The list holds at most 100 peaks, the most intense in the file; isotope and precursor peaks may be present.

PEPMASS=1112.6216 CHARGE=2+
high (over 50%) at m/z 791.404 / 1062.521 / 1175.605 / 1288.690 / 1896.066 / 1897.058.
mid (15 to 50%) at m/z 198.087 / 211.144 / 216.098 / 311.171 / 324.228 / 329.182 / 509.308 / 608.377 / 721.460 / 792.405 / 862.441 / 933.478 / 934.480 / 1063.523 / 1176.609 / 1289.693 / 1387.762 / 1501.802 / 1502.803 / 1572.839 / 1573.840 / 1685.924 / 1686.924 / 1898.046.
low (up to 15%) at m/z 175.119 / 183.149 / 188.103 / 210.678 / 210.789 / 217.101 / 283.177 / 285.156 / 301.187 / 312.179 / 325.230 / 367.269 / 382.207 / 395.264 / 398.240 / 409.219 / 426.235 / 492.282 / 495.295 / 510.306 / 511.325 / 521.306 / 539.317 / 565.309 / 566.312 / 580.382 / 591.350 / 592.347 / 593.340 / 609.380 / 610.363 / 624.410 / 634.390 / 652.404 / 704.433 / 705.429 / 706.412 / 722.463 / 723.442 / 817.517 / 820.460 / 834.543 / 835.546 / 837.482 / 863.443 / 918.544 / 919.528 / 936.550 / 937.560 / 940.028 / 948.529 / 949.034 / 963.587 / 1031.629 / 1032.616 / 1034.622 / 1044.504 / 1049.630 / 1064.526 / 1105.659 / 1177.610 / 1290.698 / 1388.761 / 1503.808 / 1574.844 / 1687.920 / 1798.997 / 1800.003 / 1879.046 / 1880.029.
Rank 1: NTIPILANVLIEAAPEGVSFR (0.99)
Modifications: none | Elemental formula: C101H166N26O30 | Theoretical neutral mass: 2223.2263 Da | Mass error: +1.0 ppm | Share of listed intensity explained: 92% | Cleavages seen: 16 of 20 | Source protein: Beta sliding clamp (Pden_2834, A1B5X4) | Position in protein: 25-45 | Species: Paracoccus denitrificans | Observed mass: 2223.229 Da | Order not fixed by the main ion series: N1-T2, P15-E16, G17-V18, S19-F20
Fragment matches: 175.12: y1 | 183.15: internal IP-CO | 188.10: a2 | 198.09: b2-H2O | 211.14: internal IP | 216.10: b2 | 217.10: b2 13C | 285.16: internal ANV | 301.19: a3 | 311.17: b3-H2O | 324.23: internal IPI | 325.23: internal IPI 13C | 329.18: b3 | 395.26: internal PILA | 398.24: a4 | 409.22: y3 | 426.24: b4 | 509.31: internal PILAN | 511.33: a5 | 521.31: b5-H2O | 539.32: b5 | 565.31: y5 | 566.31: y5 13C | 608.38: internal PILANV | 609.38: internal PILANV 13C | 624.41: a6 | 634.39: b6-H2O | 652.40: b6 | 705.43: b7-H2O | 706.41: b7-NH3 | 723.44: b7 | 791.40: y7 | 792.41: y7 13C | 820.46: b8-NH3 | 837.48: b8 | 862.44: y8 | 863.44: y8 13C | 918.54: b9-H2O | 919.53: b9-NH3 | 933.48: y9 | 934.48: y9 13C | 936.55: b9 | 937.56: b9 13C | 940.03: y18-NH3²⁺ | 948.53: y18²⁺ | 949.03: y18²⁺ 13C | 1031.63: b10-H2O | 1032.62: b10-NH3 | 1044.50: y10-H2O | 1049.63: b10 | 1062.52: y10 | 1063.52: y10 13C | 1064.53: y10 13C2 | 1175.61: y11 | 1176.61: y11 13C | 1177.61: y11 13C2 | 1288.69: y12 | 1289.69: y12 13C | 1290.70: y12 13C2 | 1387.76: y13 | 1388.76: y13 13C | 1501.80: y14 | 1502.80: y14 13C | 1503.81: y14 13C2 | 1572.84: y15 | 1573.84: y15 13C | 1574.84: y15 13C2 | 1685.92: y16 | 1686.92: y16 13C | 1687.92: y16 13C2 | 1799.00: y17 | 1800.00: y17 13C | 1879.05: y18-NH3 | 1896.07: y18 | 1897.06: y18 13C | 1898.05: y18 13C2

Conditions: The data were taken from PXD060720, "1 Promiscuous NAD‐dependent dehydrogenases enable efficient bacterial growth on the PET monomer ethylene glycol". The sample was taken from Paracoccus denitrificans SD1. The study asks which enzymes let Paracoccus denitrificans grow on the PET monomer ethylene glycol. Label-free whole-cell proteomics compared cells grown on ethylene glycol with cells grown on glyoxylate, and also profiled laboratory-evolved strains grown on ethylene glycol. Sample details: material: cells. Proteolysis was carried out with trypsin. Measured on Orbitrap Exploris 480 (HCD).